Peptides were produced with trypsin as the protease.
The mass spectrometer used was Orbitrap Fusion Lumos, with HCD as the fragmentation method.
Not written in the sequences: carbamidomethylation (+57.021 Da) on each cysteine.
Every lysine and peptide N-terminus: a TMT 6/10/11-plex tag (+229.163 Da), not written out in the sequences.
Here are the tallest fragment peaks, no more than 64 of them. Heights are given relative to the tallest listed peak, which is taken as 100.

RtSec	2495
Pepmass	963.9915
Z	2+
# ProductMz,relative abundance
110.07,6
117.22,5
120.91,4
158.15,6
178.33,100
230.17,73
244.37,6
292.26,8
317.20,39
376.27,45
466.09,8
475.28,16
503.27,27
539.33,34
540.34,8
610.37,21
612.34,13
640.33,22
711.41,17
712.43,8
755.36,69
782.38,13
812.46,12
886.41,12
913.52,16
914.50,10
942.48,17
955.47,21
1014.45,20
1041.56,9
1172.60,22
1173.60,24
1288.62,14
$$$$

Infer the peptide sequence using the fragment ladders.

Precursor: m/z 963.9915; charge: 2+; neutral mass: 1925.968 Da.

y ladder as read from the C-terminus, with water plus a proton (19.018) as the base:
y1 376.27: +357.25 = K(+229.16)
y2 539.33: +163.06 = Y
y3 610.37: +71.04 = A
y4 711.41: +101.04 = T
y5 812.46: +101.05 = T
y6 913.52: +101.06 = T
y7 1041.56: +128.04 = Q
y8 1172.60: +131.04 = M
How far from the last y ion to MH+? 754.38 = unidentified residues

Start at 1.007 (a proton) and follow the b series from the N-terminus:
b1 317.20: +316.19 = S with the terminal +229.16
b2 503.27: +186.07 = W
b3 640.33: +137.06 = H
b4 755.36: +115.03 = D
b5 886.41: +131.05 = M

The peptide comes out as SWHDMQTTTAYK, calculated mass 1925.971 Da.

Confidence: confident, 99%
Fragment matches: 230.17 tag ion | 755.36 b4 | 376.27 y1 | 317.20 b1 | 539.33 y2 | 503.27 b2 | 1173.60 y8 isotope | 1172.60 y8 | 640.33 b3 | 955.47 precursor-NH3++ | 610.37 y3 | 1014.45 b6 | 711.41 y4 | 475.28 a2 | 913.52 y6 | 612.34 a3 | 886.41 b5 | 812.46 y5 | 1041.56 y7 | 110.07 immonium H